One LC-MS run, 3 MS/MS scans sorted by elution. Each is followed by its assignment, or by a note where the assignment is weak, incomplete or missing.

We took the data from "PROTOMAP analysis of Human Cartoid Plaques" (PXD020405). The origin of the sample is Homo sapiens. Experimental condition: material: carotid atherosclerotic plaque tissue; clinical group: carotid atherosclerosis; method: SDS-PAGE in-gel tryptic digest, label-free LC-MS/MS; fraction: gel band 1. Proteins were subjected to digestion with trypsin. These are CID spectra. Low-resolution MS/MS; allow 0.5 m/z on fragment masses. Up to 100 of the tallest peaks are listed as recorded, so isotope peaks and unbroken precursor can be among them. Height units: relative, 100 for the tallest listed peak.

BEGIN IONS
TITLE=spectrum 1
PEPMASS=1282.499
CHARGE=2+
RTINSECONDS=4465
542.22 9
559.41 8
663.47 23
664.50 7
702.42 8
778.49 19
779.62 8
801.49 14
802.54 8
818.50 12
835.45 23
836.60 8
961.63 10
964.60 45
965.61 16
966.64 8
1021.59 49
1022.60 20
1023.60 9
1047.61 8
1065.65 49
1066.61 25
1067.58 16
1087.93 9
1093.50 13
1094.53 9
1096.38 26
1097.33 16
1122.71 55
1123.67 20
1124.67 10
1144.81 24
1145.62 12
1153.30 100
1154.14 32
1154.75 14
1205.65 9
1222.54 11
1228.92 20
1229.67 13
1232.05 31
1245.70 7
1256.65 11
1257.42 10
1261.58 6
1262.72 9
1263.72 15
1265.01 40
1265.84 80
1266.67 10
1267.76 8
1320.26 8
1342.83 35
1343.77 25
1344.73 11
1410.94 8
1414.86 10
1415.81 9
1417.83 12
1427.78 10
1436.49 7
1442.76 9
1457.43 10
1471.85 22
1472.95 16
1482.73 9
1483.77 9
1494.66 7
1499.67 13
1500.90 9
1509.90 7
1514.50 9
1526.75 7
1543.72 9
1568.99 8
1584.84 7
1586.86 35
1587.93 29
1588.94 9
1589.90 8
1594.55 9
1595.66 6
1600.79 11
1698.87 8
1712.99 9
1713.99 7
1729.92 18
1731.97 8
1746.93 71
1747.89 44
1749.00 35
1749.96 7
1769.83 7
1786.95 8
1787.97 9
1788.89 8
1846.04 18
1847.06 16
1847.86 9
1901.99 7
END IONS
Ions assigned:
663.47 y5
778.49 y6
964.60 y7
1021.59 y8
1122.71 y9
1342.83 y11
1471.85 y12
1586.86 y13
1746.93 y14
1846.04 y15
1096.38 y18^2
1153.30 y19^2
559.41 b5
818.50 b7
1093.50 b9
1222.54 b10
1442.76 b12
1543.72 b13
1600.79 b14
1786.95 b15
1901.99 b16
702.42 b6-NH3
801.49 b7-NH3
961.63 b8-NH3
1205.65 b10-NH3
1261.58 b11-H2O
1262.72 b11-NH3
1526.75 b13-NH3
1769.83 b15-NH3
1065.65 a9
664.50 y5 13C
779.62 y6 13C
802.54 b7-NH3 13C
965.61 y7 13C
1022.60 y8 13C
1094.53 b9 13C
1123.67 y9 13C
1343.77 y11 13C
1472.95 y12 13C
1587.93 y13 13C
1747.89 y14 13C
1787.97 b15 13C
1847.06 y15 13C
Sequence: C[Carbamidomethyl]VNGQC[Carbamidomethyl]VC[Carbamidomethyl]DEGYTGE[Carbamidomethyl]DC[Carbamidomethyl]SQLR, probability 0.35; else C[Carbamidomethyl]VNGQC[Carbamidomethyl]VC[Carbamidomethyl]DEGYTGED[Carbamidomethyl]C[Carbamidomethyl]SQLR, probability 0.30; else C[Carbamidomethyl]VNGQC[Carbamidomethyl]VC[Carbamidomethyl]DE[Carbamidomethyl]GYTGEDC[Carbamidomethyl]SQLR, probability 0.05
Same sequence; the site is what is uncertain.

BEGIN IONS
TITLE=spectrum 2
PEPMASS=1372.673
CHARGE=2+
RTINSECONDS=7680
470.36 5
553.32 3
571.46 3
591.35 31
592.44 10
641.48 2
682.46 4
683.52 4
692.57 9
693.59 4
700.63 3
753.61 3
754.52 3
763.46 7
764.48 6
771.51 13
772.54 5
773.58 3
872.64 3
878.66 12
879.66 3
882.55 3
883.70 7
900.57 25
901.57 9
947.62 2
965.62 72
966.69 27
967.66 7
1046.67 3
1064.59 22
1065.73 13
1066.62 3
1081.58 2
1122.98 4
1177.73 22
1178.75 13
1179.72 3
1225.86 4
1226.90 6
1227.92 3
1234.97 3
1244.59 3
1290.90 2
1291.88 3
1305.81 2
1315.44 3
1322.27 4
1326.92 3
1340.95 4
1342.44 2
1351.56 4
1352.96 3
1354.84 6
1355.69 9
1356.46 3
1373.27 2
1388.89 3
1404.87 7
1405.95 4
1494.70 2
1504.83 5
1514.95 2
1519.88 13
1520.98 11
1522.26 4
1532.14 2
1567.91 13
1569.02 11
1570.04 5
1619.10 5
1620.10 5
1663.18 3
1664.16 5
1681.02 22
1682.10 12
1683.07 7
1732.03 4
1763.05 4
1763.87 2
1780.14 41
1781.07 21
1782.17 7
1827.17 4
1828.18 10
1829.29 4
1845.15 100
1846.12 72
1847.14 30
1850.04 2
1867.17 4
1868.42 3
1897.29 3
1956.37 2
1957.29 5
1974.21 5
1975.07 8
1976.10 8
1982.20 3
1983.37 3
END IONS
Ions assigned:
591.35 y5
692.57 y6
763.46 y7
878.66 y8
965.62 y9
1064.59 y10
1177.73 y11
1290.90 y12
1404.87 y13
1519.88 y14
1619.10 y15
1845.15 y17
1974.21 y18
470.36 b4
571.46 b5
700.63 b6
771.51 b7
900.57 b8
1225.86 b11
1567.91 b14
1681.02 b15
1780.14 b16
1867.17 b17
1982.20 b18
947.62 y9-H2O
1046.67 y10-H2O
682.46 b6-H2O
753.61 b7-H2O
882.55 b8-H2O
1763.05 b16-NH3
1850.04 b17-NH3
872.64 a8
592.44 y5 13C
693.59 y6 13C
772.54 b7 13C
879.66 y8 13C
901.57 b8 13C
966.69 y9 13C
1065.73 y10 13C
1178.75 y11 13C
1405.95 y13 13C
1520.98 y14 13C
1569.02 b14 13C
1620.10 y15 13C
1682.10 b15 13C
1763.87 b16-NH3 13C
1781.07 b16 13C
1846.12 y17 13C
1975.07 y18 13C
1983.37 b18 13C
Sequence: [Carbamidomethyl]-AEIVTEAEPEVDNLLVSDATPDGFR, probability 0.65; else AE[Carbamidomethyl]IVTEAEPEVDNLLVSDATPDGFR, probability 0.10
Same sequence; the site is what is uncertain.

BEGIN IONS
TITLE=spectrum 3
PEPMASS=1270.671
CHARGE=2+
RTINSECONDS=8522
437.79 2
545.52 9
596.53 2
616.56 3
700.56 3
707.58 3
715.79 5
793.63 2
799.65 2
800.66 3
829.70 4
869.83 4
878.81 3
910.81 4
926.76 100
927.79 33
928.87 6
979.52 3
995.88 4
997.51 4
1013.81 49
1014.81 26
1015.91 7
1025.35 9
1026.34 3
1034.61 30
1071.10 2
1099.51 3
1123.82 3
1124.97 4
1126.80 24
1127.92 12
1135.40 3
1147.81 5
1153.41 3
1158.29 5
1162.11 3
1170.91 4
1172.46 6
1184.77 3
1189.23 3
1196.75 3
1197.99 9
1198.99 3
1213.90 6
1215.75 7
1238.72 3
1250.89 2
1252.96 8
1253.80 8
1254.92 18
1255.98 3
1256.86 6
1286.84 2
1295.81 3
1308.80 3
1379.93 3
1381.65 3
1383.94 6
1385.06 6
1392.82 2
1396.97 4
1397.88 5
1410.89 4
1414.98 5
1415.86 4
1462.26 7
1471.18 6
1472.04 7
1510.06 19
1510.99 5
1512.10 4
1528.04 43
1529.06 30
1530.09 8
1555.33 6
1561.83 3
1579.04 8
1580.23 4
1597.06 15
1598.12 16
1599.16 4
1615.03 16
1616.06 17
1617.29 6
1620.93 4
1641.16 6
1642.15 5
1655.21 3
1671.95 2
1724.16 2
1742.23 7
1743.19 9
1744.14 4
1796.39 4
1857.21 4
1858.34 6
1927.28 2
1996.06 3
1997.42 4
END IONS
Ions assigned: none
Sequence: unknown